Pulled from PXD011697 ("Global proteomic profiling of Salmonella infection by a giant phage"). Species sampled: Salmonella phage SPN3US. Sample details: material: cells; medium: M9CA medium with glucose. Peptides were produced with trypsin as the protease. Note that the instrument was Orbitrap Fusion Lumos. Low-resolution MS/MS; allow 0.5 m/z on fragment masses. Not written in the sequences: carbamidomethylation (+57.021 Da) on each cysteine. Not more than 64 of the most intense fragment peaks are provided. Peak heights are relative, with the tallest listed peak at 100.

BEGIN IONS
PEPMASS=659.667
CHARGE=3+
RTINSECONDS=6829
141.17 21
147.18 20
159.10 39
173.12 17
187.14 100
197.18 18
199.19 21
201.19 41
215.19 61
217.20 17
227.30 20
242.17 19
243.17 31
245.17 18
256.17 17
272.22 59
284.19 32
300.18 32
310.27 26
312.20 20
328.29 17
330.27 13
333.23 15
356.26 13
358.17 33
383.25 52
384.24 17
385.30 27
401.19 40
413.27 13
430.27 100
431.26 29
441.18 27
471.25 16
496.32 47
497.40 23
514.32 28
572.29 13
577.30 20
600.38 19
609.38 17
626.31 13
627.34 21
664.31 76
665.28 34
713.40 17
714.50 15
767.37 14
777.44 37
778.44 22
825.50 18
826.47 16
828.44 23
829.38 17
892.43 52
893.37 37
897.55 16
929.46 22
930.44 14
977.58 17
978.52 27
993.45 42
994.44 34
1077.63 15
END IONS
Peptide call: GELTIIEDLTDLSM[Oxidation]PWK
Assignment confidence: 0.99
Modified residues: oxidation on M14
Chemical formula: C88H141N19O30S
Theoretical neutral mass: 1975.9812 Da
Intensity explained: 54%
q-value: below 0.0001
Precursor neutral mass: 1975.979 Da
Residues whose order the peaks leave open: G1-E2, E7-L9
Fragment assignments: y1+ (147.18), imm(W) (159.10), b2+ (187.14), a3+ (272.22), b3+ (300.18), y2+ (333.23), b4-H2O+ (383.25), b4-H2O+ 13C (384.24), b4+ (401.19), y3-NH3+ (413.27), y3+ (430.27), y3+ 13C (431.26), b5-H2O+ (496.32), b5+ (514.32), y4+ (577.30), b6-H2O+ (609.38), b6+ (627.34), y5+ (664.31), y5+ 13C (665.28), y6+ (777.44), y6+ 13C (778.44), y7+ (892.43), y7+ 13C (893.37), y8+ (993.45), y8+ 13C (994.44)